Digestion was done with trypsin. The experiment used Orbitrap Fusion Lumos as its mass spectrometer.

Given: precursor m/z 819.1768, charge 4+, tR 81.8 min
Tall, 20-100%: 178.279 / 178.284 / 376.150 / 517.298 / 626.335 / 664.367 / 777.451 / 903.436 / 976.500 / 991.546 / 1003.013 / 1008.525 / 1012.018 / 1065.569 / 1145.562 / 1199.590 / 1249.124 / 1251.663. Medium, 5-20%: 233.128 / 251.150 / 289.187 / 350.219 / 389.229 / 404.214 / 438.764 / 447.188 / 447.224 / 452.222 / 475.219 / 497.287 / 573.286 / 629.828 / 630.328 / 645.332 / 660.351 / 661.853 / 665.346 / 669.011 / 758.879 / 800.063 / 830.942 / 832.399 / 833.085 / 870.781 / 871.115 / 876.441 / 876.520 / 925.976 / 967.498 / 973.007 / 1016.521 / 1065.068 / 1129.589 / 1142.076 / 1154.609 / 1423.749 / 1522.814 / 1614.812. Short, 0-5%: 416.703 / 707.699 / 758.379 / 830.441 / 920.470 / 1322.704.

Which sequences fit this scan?
IHVFYGDALELADAVHVTAPYDVIFIDAAK
Confidence: firm, 99%
Runners-up: none in contention

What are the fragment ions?
b2 at 251.150 | y3 at 289.187 | b3 at 350.219 | PYD internal at 376.150 | y7^2+ at 389.229 | y4 at 404.214 | b7^2+ at 416.703 | y8^2+ at 438.764 | APYD internal at 447.188 | FIDA internal at 447.224 | b8^2+ at 452.222 | PYDV internal at 475.219 | b4 at 497.287 | y5 at 517.298 | b10^2+ at 573.286 | y11^2+ at 626.335 | b11^2+ at 629.828 | b11^2+ 13C at 630.328 | b5 at 660.351 | y12^2+ at 661.853 | y6 at 664.367 | b12^2+ at 665.346 | b14^2+ at 758.379 | b14^2+ 13C at 758.879 | y7 at 777.451 | b22^3+ at 800.063 | y15^2+ at 830.441 | y15^2+ 13C at 830.942 | b7 at 832.399 | b23^3+ at 833.085 | b24^3+ at 870.781 | b24^3+ 13C at 871.115 | b16^2+ at 876.441 | y8 at 876.520 | b8 at 903.436 | b17^2+ at 925.976 | b18-H2O^2+ at 967.498 | y18^2+ at 973.007 | b18^2+ at 976.500 | y9 at 991.546 | b19-H2O^2+ at 1003.013 | y19^2+ at 1008.525 | b19^2+ at 1012.018 | b9 at 1016.521 | y20^2+ at 1065.068 | y20^2+ 13C at 1065.569 | y21^2+ at 1129.589 | b21^2+ at 1142.076 | b10 at 1145.562 | y10 at 1154.609 | b22^2+ at 1199.590 | b23^2+ at 1249.124 | y11 at 1251.663 | y12 at 1322.704 | y13 at 1423.749 | y14 at 1522.814 | b15 at 1614.812

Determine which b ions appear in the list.
b2, b3, b4, b5, b7, b8, b9, b10, b11, b12, b14, b15, b16, b17, b18, b19, b21, b22, b23 and b24.